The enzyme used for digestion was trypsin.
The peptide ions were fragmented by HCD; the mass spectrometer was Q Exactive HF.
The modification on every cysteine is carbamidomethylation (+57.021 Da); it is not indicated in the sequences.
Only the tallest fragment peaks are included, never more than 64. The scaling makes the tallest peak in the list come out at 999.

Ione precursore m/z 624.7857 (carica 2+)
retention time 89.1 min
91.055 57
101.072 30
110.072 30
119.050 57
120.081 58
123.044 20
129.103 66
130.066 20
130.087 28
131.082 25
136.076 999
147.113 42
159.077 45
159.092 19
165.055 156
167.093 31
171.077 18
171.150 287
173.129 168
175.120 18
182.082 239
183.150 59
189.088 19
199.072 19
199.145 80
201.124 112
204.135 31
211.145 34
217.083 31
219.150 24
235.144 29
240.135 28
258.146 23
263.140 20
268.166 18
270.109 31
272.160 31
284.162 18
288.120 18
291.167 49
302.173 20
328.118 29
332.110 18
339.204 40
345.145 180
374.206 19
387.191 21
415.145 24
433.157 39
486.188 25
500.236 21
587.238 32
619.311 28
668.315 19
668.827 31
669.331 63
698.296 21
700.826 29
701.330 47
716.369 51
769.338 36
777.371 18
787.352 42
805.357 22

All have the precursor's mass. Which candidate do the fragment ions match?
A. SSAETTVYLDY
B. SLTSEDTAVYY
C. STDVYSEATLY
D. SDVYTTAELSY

SLTSEDTAVYY, listed as B.

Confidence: almost certain
Peak identities: 136.076 Imm-Y | 171.077 internal-TS-H2O | 173.129 a2 | 182.082 y1 | 189.088 internal-TS | 199.072 internal-SE-H2O | 201.124 b2 | 217.083 internal-SE | 235.144 internal-VY-CO | 263.140 internal-VY | 270.109 internal-DTA-H2O | 272.160 internal-TAV | 284.162 b3-H2O | 288.120 internal-DTA | 302.173 b3 | 332.110 internal-SED | 345.145 y2 | 387.191 internal-DTAV | 433.157 internal-TSED | 500.236 b5-H2O | 787.352 b8-H2O | 805.357 b8